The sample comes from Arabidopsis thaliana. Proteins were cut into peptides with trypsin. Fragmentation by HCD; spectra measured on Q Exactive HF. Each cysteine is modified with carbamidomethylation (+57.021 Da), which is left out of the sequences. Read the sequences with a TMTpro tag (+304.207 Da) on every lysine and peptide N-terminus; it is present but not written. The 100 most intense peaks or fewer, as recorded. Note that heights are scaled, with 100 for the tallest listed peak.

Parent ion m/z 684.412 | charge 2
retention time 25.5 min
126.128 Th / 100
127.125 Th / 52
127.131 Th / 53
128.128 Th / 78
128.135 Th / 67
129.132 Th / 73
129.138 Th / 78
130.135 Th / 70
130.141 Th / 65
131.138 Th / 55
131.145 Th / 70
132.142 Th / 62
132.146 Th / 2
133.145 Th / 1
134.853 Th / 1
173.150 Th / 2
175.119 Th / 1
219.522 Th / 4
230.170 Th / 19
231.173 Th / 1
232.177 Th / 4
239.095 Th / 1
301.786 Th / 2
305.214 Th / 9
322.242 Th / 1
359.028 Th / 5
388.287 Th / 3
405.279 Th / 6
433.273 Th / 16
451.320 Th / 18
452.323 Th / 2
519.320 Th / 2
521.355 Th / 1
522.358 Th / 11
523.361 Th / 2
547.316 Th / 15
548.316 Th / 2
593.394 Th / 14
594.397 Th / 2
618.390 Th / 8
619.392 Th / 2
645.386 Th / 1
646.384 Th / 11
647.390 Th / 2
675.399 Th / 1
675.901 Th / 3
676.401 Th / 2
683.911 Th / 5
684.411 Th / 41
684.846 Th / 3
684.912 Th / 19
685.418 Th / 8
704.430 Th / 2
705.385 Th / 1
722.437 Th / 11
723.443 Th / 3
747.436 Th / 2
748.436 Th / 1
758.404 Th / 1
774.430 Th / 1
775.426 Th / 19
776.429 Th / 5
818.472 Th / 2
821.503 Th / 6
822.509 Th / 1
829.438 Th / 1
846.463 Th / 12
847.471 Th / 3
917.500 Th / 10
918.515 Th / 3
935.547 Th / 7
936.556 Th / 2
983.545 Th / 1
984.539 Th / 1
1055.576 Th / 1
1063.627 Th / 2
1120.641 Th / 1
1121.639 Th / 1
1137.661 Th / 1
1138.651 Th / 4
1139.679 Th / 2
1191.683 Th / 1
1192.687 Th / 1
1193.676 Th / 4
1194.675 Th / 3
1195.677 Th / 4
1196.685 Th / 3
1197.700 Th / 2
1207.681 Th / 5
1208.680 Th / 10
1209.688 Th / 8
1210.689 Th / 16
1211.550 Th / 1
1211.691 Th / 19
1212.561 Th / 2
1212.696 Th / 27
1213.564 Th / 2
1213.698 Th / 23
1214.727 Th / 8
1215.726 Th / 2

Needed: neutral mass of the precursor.
(m/z − 1.00728) × 2 = 1366.809 Da.

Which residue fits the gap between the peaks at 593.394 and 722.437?
With a residue mass of 129.043, glutamate (E) matches the gap of 129.043.

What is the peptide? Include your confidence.
QNVEAAK
Posterior probability: 0.99

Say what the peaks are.
451.320 is y(1) +K, 522.358 is y(2) +A, 593.394 is y(3) +A, 722.437 is y(4) +E, 821.503 is y(5) +V, 935.547 is y(6) +N, 433.273 is b(1) +Q, 547.316 is b(2) +N, 646.384 is b(3) +V, 775.426 is b(4) +E, 846.463 is b(5) +A, 917.500 is b(6) +A, 704.430 is y(4)-18, 918.515 is y(6)-17, 758.404 is b(4)-17, 829.438 is b(5)-17, 405.279 is a(1), 519.320 is a(2), 618.390 is a(3), 747.436 is a(4), 818.472 is a(5), 675.399 is parent-18(2+), 675.901 is parent-17(2+), 684.411 is parent(2+), 305.214 is tag ion, 126.128 is reporter, 127.125 is reporter, 127.131 is reporter, 128.128 is reporter, 128.135 is reporter, 129.132 is reporter, 129.138 is reporter, 130.135 is reporter, 130.141 is reporter, 131.138 is reporter, 131.145 is reporter, 132.142 is reporter, 132.146 is reporter, 133.145 is reporter, 452.323 is y(1) iso1, 523.361 is y(2) iso1, 548.316 is b(2) iso1, 594.397 is y(3) iso1, 619.392 is a(3) iso1, 647.390 is b(3) iso1, 676.401 is parent-17(2+) iso1, 684.912 is parent(2+) iso1, 685.418 is parent(2+) iso2, 723.443 is y(4) iso1, 748.436 is a(4) iso1, 776.429 is b(4) iso1, 822.509 is y(5) iso1, 847.471 is b(5) iso1, 936.556 is y(6) iso1